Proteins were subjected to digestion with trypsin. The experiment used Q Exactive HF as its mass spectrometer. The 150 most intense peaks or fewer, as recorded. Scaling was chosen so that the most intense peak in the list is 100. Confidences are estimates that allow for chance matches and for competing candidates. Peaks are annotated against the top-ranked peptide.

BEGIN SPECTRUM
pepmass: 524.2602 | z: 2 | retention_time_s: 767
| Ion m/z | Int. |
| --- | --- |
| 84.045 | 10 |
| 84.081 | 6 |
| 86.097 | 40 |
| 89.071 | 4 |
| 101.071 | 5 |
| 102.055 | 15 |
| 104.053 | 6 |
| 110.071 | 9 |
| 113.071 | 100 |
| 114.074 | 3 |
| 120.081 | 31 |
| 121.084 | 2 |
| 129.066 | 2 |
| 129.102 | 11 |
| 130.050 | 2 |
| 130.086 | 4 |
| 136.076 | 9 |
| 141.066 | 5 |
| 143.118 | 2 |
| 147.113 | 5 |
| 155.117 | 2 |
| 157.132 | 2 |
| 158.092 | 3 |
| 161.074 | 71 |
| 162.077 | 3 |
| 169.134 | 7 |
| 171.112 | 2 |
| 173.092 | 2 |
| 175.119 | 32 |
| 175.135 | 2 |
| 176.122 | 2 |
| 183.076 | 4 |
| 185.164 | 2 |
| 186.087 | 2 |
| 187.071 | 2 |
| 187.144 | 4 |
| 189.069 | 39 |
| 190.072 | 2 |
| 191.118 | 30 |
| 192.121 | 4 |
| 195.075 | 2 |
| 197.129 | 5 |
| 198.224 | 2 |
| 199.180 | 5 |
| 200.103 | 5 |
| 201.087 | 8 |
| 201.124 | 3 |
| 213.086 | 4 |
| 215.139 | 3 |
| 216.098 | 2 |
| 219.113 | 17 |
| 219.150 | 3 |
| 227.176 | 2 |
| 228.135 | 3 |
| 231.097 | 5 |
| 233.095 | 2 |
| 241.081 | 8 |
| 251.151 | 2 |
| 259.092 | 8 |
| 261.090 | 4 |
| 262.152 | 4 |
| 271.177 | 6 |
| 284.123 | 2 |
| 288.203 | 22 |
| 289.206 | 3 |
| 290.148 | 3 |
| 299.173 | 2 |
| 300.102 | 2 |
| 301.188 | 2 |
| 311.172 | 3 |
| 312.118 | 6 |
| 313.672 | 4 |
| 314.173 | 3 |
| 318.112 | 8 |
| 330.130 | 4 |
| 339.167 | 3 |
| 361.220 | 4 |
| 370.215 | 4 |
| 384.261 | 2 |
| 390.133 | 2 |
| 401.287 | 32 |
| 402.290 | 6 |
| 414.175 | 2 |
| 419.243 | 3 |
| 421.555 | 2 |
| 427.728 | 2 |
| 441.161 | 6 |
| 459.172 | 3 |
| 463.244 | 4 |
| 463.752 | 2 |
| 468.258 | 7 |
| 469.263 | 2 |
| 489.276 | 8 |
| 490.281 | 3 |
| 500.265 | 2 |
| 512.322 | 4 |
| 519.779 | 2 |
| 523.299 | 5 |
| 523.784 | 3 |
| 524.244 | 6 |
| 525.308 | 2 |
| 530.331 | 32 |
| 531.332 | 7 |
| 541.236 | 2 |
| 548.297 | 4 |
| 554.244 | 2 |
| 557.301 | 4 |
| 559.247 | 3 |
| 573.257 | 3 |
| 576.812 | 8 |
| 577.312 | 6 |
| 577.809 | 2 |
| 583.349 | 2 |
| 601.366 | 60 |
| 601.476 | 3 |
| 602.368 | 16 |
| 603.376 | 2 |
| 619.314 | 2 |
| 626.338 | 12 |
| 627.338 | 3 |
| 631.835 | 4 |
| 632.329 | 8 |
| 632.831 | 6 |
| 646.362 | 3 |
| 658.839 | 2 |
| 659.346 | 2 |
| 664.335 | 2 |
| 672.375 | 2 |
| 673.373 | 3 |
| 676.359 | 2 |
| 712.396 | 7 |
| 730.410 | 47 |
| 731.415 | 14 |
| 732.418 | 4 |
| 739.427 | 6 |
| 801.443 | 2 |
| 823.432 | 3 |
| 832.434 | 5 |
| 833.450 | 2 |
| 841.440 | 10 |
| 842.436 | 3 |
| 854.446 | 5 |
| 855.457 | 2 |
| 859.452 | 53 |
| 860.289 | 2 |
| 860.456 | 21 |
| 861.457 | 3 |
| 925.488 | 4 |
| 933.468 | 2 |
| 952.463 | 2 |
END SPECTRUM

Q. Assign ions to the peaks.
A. y1 +R = 175.12, y2 +I = 288.20, y3 +I = 401.29, y4 +E = 530.33, y5 +A = 601.37, y5²⁺ = 301.19, y6 +E = 730.41, y7 +E = 859.45, b2 +GM = 189.07, b3 +E = 318.11, y1-NH3 = 158.09, y2-NH3 = 271.18, y3-NH3 = 384.26, y4-H2O = 512.32, y6-H2O = 712.40, y7-H2O = 841.44, b3-H2O = 300.10, a2 = 161.07, int EA-CO = 173.09, int EA-H2O = 183.08, int II-CO = 199.18, int EA = 201.09, int II = 227.18, int EE-CO = 231.10, int ME-CO = 233.10, int EE-H2O = 241.08, int EE = 259.09, int ME = 261.09, int EEA-H2O = 312.12, int AEI = 314.17, int EEA = 330.13, int MEE = 390.13, int EEAE = 459.17, imm E-H2O = 84.05, imm L/I = 86.10, imm E = 102.06, imm M = 104.05, a2 iso1 = 162.08, y1 iso1 = 176.12, b2 iso1 = 190.07, y2 iso1 = 289.21, y3 iso1 = 402.29, y4 iso1 = 531.33, y5 iso1 = 602.37, y5 iso2 = 603.38, y6 iso1 = 731.42, y6 iso2 = 732.42, y7-H2O iso1 = 842.44, y7 iso1 = 860.46, y7 iso2 = 861.46

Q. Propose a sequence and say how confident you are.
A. {"GMEEAEIIR": "99%"}

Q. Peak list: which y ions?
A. y1, y2, y3, y4, y5, y6 and y7.

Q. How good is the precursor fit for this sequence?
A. Since the calculated m/z is 524.2606, the error works out to -0.8 ppm.

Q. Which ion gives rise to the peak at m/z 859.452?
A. The annotation at m/z 859.452 is y7, which stands for the last 7 residues (EEAEIIR), charge 1+.

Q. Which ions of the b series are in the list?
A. b2 and b3.